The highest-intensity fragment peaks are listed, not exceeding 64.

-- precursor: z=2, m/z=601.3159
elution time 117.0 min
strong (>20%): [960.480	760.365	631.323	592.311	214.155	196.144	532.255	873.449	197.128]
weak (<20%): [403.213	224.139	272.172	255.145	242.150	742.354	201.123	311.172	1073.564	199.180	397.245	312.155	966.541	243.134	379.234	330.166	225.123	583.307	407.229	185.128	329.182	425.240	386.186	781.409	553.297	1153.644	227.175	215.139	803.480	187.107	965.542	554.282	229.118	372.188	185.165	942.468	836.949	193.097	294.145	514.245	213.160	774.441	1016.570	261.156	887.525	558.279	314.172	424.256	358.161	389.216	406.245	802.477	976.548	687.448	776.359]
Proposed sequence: QLSLEVEMPR, probability 99%
Modified residues: none
Formula: C51H88N14O17S
Calculated mass: 1200.6173 Da
Bonds covered: 8 of 9
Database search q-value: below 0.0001
Species: Chlorobaculum tepidum
Precursor neutral mass: 1200.617 Da
Fragment assignments: 960.480 = y8, 760.365 = y6, 631.323 = y5, 592.311 = precursor-H2O++, 214.155 = a2, 532.255 = y4, 873.449 = y7, 403.213 = y3, 224.139 = b2-H2O, 272.172 = y2, 255.145 = y2-NH3, 242.150 = b2, 742.354 = y6-H2O, 201.123 = internal-LS, 311.172 = b3-H2O, 1073.564 = y9, 312.155 = b3-NH3, 243.134 = internal-LE, 330.166 = internal-SLE, 225.123 = b2-NH3, 329.182 = b3, 425.240 = b4-NH3, 386.186 = y3-NH3, 781.409 = b7-H2O, 553.297 = b5-H2O, 215.139 = internal-LE-CO, 554.282 = b5-NH3, 229.118 = internal-EV, 942.468 = y8-H2O, 514.245 = y4-H2O, 424.256 = b4-H2O, 358.161 = internal-EVE

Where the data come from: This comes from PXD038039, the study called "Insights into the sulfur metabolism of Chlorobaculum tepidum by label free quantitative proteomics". Species of origin: Chlorobaculum tepidum TLS. Sample conditions: material: whole cell lysate; time: 20 hours post incubation. Proteins were subjected to digestion with trypsin. Fragmentation used: HCD.